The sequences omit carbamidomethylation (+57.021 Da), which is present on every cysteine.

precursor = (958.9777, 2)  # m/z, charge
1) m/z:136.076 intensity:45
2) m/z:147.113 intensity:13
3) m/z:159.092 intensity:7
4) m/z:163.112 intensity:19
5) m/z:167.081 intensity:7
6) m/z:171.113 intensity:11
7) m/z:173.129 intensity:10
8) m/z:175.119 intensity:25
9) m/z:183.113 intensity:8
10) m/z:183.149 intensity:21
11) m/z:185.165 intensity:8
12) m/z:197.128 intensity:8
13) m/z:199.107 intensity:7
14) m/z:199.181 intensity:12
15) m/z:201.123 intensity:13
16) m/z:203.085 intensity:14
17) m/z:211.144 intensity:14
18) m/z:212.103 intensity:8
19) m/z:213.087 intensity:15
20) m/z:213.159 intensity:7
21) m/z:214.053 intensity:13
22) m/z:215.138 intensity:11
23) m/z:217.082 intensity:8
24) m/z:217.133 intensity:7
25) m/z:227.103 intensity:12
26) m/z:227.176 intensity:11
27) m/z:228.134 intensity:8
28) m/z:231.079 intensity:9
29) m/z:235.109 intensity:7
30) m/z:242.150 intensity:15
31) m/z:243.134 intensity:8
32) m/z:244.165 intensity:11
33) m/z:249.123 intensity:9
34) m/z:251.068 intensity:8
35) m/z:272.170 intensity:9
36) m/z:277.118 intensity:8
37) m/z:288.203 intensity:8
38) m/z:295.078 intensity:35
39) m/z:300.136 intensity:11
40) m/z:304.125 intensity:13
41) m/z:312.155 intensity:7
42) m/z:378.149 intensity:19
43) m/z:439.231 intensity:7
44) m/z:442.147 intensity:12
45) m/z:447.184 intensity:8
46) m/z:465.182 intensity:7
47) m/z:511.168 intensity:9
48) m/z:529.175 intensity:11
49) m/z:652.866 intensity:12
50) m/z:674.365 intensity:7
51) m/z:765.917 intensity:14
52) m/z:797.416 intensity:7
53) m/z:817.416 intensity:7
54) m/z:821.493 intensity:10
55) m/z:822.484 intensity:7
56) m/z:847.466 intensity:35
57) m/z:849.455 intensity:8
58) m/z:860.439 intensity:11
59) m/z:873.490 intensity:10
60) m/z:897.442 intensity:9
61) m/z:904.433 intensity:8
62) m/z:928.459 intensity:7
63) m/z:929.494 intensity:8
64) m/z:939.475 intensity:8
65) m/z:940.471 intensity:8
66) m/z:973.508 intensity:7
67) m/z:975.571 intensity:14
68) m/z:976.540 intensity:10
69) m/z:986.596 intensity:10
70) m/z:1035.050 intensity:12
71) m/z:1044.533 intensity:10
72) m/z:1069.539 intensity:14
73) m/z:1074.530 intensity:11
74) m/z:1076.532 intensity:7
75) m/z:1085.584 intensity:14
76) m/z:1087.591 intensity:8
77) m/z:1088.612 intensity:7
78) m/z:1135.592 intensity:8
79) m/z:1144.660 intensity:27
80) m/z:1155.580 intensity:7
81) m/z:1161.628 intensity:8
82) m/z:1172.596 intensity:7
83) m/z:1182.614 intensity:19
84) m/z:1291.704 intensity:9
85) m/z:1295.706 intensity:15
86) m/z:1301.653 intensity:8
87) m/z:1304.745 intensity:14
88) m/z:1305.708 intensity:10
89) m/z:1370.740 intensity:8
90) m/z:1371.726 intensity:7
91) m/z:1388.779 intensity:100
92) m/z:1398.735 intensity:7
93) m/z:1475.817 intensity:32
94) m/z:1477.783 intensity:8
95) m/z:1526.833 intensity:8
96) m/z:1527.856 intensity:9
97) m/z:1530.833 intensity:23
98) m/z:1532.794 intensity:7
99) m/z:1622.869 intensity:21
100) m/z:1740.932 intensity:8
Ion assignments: 175.119 (y1), 288.203 (y2), 873.490 (y7), 986.596 (y8), 1144.660 (y10), 1388.779 (y12), 1475.817 (y13), 1622.869 (y14), 295.078 (b2), 442.147 (b3), 529.175 (b4), 231.079 (b2-CH4SO), 378.149 (b3-CH4SO), 465.182 (b4-CH4SO), 511.168 (b4-H2O)
Interpretation: M(ox)M(ox)FSPFGTIEELTILR
Confidence in the match: 0.99
Molecular formula: C86H137N19O26S2; Theoretical neutral mass: 1915.9424 Da; Mass error: -0.8 ppm; Cleavages seen: 8 of 15; Measured neutral mass: 1915.941 Da

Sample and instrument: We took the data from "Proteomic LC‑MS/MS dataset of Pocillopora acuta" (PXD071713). organism=Pocillopora acuta. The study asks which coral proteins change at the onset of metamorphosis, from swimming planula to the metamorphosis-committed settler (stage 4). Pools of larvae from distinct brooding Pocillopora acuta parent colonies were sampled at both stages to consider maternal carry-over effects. Digestion was done with trypsin. Setup: Q Exactive HF, HCD.